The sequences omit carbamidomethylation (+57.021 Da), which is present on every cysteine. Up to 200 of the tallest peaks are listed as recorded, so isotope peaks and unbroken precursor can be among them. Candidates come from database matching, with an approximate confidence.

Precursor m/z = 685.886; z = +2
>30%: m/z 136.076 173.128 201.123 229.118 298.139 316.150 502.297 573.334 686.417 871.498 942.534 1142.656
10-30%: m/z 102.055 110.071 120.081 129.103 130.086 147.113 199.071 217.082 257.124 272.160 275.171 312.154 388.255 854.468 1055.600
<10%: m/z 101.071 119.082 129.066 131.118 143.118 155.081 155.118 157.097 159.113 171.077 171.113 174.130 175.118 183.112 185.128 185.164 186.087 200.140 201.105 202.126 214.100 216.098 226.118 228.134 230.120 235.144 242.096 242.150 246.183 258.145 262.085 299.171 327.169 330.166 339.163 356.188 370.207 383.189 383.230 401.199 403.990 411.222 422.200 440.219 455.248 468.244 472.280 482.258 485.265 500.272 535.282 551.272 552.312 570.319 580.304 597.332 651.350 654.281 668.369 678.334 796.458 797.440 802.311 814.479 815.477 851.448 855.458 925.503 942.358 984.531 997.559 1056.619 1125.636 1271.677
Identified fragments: y1 +K = 147.113; y2 +Q = 275.171; y3 +L = 388.255; y4 +N = 502.297; y5 +A = 573.334; y7 +QL = 814.479; y8 +G = 871.498; y9 +A = 942.534; y11 +SL = 1142.656; b2 +VE = 229.118; b3 +S = 316.150; b5 +LA = 500.272; y1-H2O = 129.103; y1-NH3 = 130.086; y2-NH3 = 258.145; y8-NH3 = 854.468; y9-NH3 = 925.503; b3-H2O = 298.139; b4-H2O = 411.222; b5-H2O = 482.258; a2 = 201.123; internal AG = 129.066; internal LA = 185.128; internal GQ = 186.087; internal ES-H2O = 199.071; internal NL-CO = 200.140; internal ES = 217.082; internal NL = 228.134; internal QL = 242.150; internal AGQ = 257.124; internal SLA = 272.160; internal GQL = 299.171; internal ESL-H2O = 312.154; internal ESL = 330.166; internal LAGQ = 370.207; internal ESLA = 401.199; immonium Q = 101.071; immonium E = 102.055; a2 isotope = 202.126; b2 isotope = 230.120; y7 isotope = 815.477
Candidates:
1. VESLAGQLANLQK	confident
Modifications: none
Formula: C59H103N17O20
Cleavages seen: 10 of 12
From protein: Lamin-B1 isoform X1 (lmnb1, A0AC58GIK1)
Location: 301-313
Taxon: Danio rerio
Stretches of unproven order: V1-E2, Q7-L8

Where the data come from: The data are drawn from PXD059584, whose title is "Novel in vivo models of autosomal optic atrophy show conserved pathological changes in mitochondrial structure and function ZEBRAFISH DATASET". The sample analysed here came from Danio rerio. Sample details: material: larval heads. Proteolysis was carried out with trypsin. Measured on Q Exactive. The software merged each recognised isotope cluster into one peak at charge 1.